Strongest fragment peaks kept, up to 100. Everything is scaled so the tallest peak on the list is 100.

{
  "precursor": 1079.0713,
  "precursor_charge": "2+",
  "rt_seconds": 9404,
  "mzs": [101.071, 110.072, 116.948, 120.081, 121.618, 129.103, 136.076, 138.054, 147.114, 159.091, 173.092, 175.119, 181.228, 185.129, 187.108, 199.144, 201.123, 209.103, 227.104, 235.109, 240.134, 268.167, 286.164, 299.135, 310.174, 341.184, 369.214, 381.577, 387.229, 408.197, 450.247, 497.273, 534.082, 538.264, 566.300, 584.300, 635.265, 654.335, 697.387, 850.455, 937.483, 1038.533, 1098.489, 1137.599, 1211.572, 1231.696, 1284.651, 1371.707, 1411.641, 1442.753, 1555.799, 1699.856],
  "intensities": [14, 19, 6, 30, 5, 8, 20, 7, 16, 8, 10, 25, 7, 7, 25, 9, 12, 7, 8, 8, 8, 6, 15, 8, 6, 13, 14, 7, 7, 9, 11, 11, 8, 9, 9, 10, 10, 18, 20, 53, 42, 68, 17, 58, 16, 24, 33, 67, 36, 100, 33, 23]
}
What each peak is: 175.119 (y1), 450.247 (y3), 654.335 (y5), 850.455 (y7), 937.483 (y8), 1038.533 (y9), 1137.599 (y10), 1284.651 (y11), 1371.707 (y12), 1442.753 (y13), 1555.799 (y14), 1699.856 (y16), 187.108 (b2), 387.229 (b4), 268.167 (b3-18), 369.214 (b4-18), 497.273 (b6-18), 584.300 (b7-18), 697.387 (b8-18), 173.092 (internal TA), 185.129 (internal IA), 199.144 (internal VV), 201.123 (internal VT), 235.109 (internal SF), 341.184 (internal SPVG), 101.071 (imm(Q)), 120.081 (imm(F))
Sequence: SVVTAGSIASFVTSPVGFQFR - confident
PTMs: none
Chemical formula: C99H153N25O29
Matched intensity: 71%
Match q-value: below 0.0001

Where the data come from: The sample under study is from Gallus gallus. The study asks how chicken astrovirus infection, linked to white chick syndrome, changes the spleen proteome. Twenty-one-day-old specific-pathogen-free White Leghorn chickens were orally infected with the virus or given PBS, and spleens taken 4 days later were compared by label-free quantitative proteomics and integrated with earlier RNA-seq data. Spleen homogenized in SDS buffer, FASP digestion with trypsin/LysC after TCEP reduction and MMTS alkylation; nanoAcquity UPLC RP-18 160 min gradient, Q Exactive, data-dependent top-12 MS/MS, label-free quantification. Recorded for this sample: strain: specific-pathogen-free White Leghorn; material: spleen; time: 4 days post-infection. Digest: trypsin. Tandem mass spectra were obtained on Q Exactive.